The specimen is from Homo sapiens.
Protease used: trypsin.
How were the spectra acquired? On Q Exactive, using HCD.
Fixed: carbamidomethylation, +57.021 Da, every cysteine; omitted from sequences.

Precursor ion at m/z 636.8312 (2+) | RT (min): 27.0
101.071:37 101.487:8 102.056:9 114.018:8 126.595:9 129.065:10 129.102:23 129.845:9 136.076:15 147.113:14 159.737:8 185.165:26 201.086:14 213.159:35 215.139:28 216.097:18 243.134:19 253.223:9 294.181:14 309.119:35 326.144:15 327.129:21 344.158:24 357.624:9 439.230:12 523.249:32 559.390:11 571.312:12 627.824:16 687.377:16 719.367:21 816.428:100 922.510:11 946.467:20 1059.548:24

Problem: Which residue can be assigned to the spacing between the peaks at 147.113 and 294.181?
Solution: The difference is 147.068, which corresponds to phenylalanine (F), residue mass 147.068.

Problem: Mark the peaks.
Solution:
| m/z | ion |
|---|---|
| 147.113 | y1 |
| 294.181 | y2 |
| 523.249 | y4 |
| 719.367 | y6 |
| 816.428 | y7 |
| 216.097 | b2 |
| 344.158 | b3 |
| 129.102 | y1-H2O |
| 326.144 | b3-H2O |
| 327.129 | b3-NH3 |
| 439.230 | b4-H2O |
| 101.071 | a1 |
| 627.824 | precursor-H2O^2 |

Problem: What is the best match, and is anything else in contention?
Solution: {"QSQIPPVNDFK": "99%"}